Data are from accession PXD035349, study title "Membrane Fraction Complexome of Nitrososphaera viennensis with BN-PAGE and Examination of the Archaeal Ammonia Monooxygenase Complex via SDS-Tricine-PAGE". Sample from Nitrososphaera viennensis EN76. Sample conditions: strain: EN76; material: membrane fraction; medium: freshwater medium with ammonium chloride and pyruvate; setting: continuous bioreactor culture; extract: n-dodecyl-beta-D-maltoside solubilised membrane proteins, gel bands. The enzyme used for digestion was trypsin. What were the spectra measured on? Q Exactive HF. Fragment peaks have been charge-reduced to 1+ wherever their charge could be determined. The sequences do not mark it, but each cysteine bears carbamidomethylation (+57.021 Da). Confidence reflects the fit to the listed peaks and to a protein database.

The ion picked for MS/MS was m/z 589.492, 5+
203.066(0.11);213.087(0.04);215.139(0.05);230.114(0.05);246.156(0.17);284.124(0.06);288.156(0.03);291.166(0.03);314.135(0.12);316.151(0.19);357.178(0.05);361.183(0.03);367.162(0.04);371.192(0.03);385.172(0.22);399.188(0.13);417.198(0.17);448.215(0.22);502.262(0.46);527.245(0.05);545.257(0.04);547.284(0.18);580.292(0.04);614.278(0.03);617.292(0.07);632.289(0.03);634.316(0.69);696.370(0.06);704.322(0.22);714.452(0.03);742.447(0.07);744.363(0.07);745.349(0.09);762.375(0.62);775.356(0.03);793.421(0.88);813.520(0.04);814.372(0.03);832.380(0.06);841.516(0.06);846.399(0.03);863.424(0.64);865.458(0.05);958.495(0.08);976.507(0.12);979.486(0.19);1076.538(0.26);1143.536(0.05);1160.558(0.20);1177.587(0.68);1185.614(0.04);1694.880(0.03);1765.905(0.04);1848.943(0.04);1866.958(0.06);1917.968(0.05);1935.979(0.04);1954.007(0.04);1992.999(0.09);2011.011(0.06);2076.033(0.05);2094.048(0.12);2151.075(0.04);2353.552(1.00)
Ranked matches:
  KGDKLTVVNDDSAIHTATSGTGASDPNSGK, 0.90
Modifications: none
Explained intensity: 22%
Bond coverage: 14 of 29
Measured neutral mass: 2942.424 Da
Order not fixed by the main ion series: K1-V7, N9-D11, S12-T16, P26-N27, S28-K30
Labelled peaks: [(230.114, "int(TGA)"), (284.124, "b3-NH3"), (291.166, "y3"), (502.262, "y5"), (617.292, "y6"), (704.322, "y7"), (714.452, "a7"), (742.447, "b7"), (775.356, "y8"), (813.520, "a8"), (814.372, "y9-H2O"), (832.380, "y9"), (841.516, "b8"), (1076.538, "b22-NH3++"), (1185.614, "b11"), (1694.880, "b16"), (1765.905, "b17"), (1848.943, "b18-H2O"), (1866.958, "b18"), (1935.979, "b19-H2O"), (1954.007, "b19"), (1992.999, "b20-H2O"), (2011.011, "b20"), (2094.048, "b21-H2O"), (2151.075, "b22-H2O")]